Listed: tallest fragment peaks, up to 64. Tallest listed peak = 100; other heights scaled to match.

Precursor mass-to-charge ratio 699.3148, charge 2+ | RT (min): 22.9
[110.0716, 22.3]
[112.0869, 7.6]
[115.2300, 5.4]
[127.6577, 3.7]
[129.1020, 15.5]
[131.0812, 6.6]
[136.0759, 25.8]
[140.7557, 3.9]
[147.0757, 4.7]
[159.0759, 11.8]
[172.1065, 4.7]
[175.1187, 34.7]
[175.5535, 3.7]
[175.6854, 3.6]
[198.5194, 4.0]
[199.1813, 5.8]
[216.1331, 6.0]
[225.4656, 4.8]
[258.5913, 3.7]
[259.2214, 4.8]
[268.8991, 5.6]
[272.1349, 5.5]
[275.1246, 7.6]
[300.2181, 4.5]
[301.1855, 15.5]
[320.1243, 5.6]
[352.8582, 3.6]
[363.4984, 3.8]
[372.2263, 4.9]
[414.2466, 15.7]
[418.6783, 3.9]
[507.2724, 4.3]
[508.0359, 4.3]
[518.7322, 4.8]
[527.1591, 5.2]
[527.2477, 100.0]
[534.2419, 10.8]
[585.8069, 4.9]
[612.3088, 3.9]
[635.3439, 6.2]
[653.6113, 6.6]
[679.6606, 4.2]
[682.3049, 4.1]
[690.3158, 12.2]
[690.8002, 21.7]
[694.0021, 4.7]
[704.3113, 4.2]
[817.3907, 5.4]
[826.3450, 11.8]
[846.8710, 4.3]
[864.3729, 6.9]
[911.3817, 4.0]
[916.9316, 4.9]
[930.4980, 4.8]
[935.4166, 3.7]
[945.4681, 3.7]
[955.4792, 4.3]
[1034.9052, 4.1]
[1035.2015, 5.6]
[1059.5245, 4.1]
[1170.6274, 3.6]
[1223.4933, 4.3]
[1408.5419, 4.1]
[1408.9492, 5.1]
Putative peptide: SAADARYEAACNR
Assignment confidence: high
Mods: none
Mass error: -0.2 ppm
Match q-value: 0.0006
Protein: Integrin-linked kinase-associated serine/threonine phosphatase 2C (ILKAP, Q9H0C8)
Observed mass: 1396.615 Da
Order not fixed by the main ion series: S1-A2, A3-D4, A5-R6, Y7-E8, A10-N12
Peak assignments: 112.09 Imm-R-NH3; 131.08 a2+; 136.08 Imm-Y; 159.08 b2+; 175.12 y1+; 272.13 y2-NH3+; 518.73 y9-NH3++; 527.25 y9++; 534.24 y5+; 690.32 p-H2O++; 690.80 p-NH3++; 826.35 y7+; 864.37 b8+; 935.42 b9+; 1223.49 b12+

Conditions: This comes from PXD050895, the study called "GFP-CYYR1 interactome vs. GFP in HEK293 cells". The sample was taken from Homo sapiens. Sample conditions: strain: HEK293; material: cell lysate; extract: GFP-Trap affinity pull-down. The enzyme used for digestion was trypsin. Measured on Q Exactive HF-X (HCD).